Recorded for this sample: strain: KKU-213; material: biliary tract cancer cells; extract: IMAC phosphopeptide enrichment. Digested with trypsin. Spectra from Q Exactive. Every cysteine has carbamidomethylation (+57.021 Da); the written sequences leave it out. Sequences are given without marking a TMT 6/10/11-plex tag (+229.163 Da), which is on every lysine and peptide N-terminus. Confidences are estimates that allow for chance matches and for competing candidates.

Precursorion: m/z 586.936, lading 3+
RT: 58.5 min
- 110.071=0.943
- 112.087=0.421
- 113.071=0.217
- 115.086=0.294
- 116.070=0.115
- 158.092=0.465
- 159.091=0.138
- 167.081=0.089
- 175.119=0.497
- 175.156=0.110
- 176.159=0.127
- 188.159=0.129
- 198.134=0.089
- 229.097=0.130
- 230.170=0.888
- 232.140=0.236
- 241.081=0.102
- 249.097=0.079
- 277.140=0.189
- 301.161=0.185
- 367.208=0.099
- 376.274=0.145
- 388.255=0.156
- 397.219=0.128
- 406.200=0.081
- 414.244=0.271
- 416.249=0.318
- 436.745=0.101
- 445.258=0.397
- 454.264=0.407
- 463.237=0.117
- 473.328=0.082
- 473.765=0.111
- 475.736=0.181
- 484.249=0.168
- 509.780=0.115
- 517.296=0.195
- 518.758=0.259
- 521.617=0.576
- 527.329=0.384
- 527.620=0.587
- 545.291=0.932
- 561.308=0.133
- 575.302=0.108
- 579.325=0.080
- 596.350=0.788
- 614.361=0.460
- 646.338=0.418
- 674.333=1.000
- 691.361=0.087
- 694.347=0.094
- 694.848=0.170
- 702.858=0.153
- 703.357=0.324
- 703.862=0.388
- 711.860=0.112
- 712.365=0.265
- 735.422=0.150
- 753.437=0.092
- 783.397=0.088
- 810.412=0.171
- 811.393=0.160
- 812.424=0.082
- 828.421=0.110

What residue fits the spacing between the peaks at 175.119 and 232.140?
The two peaks differ by 57.021; this matches glycine (G), residue mass 57.021.

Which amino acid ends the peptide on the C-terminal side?
The residue is arginine (R).

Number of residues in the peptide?
It has 11 residues.

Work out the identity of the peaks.
| m/z | ion |
|---|---|
| 175.119 | y1 +R |
| 232.140 | y2 +G |
| 416.249 | b1 +W |
| 545.291 | b2 +E |
| 674.333 | b3 +E |
| 811.393 | b4 +H |
| 406.200 | b4++ |
| 484.249 | b5++ +R |
| 158.092 | y1-NH3 |
| 301.161 | y3-H3PO4 |
| 414.244 | y4-H3PO4 |
| 527.329 | y5-H3PO4 |
| 475.736 | b5-NH3++ |
| 518.758 | b6-H3PO4++ |
| 575.302 | b7-H3PO4++ |
| 388.255 | a1 |
| 517.296 | a2 |
| 646.338 | a3 |
| 783.397 | a4 |
| 110.071 | immonium H |
| 112.087 | immonium R-NH3 |
| 159.091 | immonium W |
| 230.170 | intact tag |

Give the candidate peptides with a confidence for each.
WEEHRS(+79.97)LLS(+79.97)GR
How sure: 99%

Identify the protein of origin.
Desmoglein-2 (DSG2, Q14126), residues 718 to 728.